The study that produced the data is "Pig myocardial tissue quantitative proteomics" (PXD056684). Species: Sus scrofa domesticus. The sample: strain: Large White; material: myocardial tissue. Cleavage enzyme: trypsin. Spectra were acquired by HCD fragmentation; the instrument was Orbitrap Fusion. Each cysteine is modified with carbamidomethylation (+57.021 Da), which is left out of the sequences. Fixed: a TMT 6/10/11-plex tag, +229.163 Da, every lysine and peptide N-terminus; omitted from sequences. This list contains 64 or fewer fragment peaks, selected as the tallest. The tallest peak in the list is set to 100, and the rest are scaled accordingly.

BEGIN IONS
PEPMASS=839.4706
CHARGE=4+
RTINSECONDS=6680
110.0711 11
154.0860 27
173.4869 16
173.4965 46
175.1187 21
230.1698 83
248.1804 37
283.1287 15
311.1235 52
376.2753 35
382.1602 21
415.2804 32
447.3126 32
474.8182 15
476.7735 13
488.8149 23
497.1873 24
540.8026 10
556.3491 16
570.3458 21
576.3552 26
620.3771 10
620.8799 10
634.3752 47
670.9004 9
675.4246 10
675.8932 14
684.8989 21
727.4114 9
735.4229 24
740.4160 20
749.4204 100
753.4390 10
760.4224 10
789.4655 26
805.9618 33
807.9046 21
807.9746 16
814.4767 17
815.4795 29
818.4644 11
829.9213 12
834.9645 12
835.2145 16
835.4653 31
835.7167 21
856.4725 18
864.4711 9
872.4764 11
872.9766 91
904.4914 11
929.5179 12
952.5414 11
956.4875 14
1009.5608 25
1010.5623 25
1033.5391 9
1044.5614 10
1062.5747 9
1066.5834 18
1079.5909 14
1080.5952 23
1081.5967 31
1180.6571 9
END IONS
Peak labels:
230.1698  intact tag
376.2753  y1
415.2804  b3++
447.3126  y2
488.8149  b4++
570.3458  b5++
576.3552  y3
634.3752  b6++
675.4246  y4
675.8932  b7-H2O++
684.8989  b7++
740.4160  b8-H2O++
749.4204  b8++
760.4224  y9++
789.4655  y5
805.9618  b9++
834.9645  parent-H2O++++
835.2145  parent-NH3++++
835.4653  parent-NH3++++ isotope
835.7167  parent-NH3++++ 2nd isotope
864.4711  y11-NH3++
872.9766  y11++
904.4914  y6
929.5179  y12++
956.4875  int PQKEED
1033.5391  y7
1044.5614  y14++
Proposed sequence: LKEFYQTEIPQKEEDNVEAK
Chance of being right: 0.99
PTMs: only the fixed ones; Elemental formula: C140[13C]16H248N30[15N]4O46; Monoisotopic mass: 3353.8530 Da; Error: +0.1 ppm; Bond coverage: 15 of 19; Residues the ladder does not order: L1-E3, P10-Q11, K12-E13